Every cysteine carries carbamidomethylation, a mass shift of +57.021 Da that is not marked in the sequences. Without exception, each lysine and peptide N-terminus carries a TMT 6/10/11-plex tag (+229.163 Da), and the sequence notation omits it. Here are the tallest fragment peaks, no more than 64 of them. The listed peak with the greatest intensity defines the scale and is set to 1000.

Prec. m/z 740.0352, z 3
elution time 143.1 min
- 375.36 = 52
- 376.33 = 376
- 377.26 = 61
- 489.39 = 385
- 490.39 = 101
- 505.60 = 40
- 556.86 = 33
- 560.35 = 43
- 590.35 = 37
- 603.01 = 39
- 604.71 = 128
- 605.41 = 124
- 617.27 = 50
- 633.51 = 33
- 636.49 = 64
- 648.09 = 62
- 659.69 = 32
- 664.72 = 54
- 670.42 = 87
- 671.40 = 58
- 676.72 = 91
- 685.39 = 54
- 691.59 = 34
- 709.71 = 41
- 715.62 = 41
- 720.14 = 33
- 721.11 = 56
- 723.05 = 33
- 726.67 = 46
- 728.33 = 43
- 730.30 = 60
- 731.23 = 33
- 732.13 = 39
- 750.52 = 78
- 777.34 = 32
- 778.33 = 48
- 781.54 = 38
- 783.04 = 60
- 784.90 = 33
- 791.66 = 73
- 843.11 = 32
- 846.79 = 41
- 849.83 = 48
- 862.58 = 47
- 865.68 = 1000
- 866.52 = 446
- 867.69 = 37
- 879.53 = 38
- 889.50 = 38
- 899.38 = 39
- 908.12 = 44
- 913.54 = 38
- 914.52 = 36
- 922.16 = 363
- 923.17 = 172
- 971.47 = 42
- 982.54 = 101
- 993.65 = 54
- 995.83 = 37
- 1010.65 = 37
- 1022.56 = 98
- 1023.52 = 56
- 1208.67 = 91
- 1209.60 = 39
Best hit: CICDPFWMENFIK
P(correct): 0.99
Runners-up: nothing close
Mods: only the fixed ones
Calculated mass: 2217.0827 Da
Matched intensity: 54%
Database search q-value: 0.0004
Residues the ladder does not order: C1-D4, P5-F6
Peak identities: b11^2 865.68; y2 489.39; y1 376.33; b12^2 922.16; b7^2 604.71; y2 13C 490.39; b6 1022.56; b7 1208.67; b8^2 670.42; y4 750.52; y3 636.49; y1 13C 377.26; b6 13C 1023.52; y9^2 721.11; y5-NH3 862.58; b7 13C 1209.60; y5 879.53; y6 1010.65

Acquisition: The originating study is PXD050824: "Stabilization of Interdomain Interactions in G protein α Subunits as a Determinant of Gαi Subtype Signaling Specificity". Derived from Homo sapiens. On-bead tryptic digestion of proximity-labeled proteins, TMT 11-plex labeling, high-pH reversed-phase fractionation into eight fractions; nanoLC C18 50 cm, Orbitrap Fusion with multinotch SPS-MS3 quantitation. Protein digestion was performed with trypsin. Acquired on Orbitrap Fusion with CID. Low-resolution MS/MS; allow 0.5 m/z on fragment masses.